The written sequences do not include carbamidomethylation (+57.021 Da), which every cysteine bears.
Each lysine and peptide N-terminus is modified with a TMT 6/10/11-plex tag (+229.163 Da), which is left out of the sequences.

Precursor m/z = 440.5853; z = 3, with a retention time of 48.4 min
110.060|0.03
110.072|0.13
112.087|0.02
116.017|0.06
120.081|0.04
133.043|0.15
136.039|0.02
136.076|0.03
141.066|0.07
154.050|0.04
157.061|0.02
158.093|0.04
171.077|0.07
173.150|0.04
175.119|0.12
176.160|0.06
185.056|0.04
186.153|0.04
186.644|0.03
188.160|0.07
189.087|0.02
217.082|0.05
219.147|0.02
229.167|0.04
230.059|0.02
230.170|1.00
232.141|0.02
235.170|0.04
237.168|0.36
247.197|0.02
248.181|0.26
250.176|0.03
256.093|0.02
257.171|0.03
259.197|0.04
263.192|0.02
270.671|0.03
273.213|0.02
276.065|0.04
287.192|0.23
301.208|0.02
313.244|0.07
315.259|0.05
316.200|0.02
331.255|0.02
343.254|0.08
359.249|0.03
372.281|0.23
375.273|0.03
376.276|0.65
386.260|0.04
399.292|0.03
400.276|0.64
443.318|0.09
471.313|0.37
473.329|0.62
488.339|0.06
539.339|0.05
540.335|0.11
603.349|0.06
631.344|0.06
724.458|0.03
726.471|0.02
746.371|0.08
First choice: GIACDTPK
Probability: 0.99
Alternatives: none found
PTMs: only the fixed ones | Elemental formula: C51[13C]8H100N12[15N]2O17S | Monoisotopic mass: 1318.7321 Da | Precursor mass error: +1.5 ppm | Intensity explained: 68% | Bonds covered: 7 of 7 | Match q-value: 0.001 | Measured neutral mass: 1318.734 Da
Fragment ions: 230.170 whole tag, 376.276 y1+, 400.276 b2+, 473.329 y2+, 471.313 b3+, 237.168 y2++, 372.281 a2+, 287.192 b1+, 133.043 immonium C(cam), 443.318 a3+, 746.371 b5+, 631.344 b4+, 603.349 a4+, 217.082 int. DT, 276.065 int. CD, 259.197 a1+, 359.249 y1-NH3+, 189.087 int. DT-CO

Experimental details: Digested with trypsin. The mass spectrometer used was Q Exactive HF, with HCD as the fragmentation method.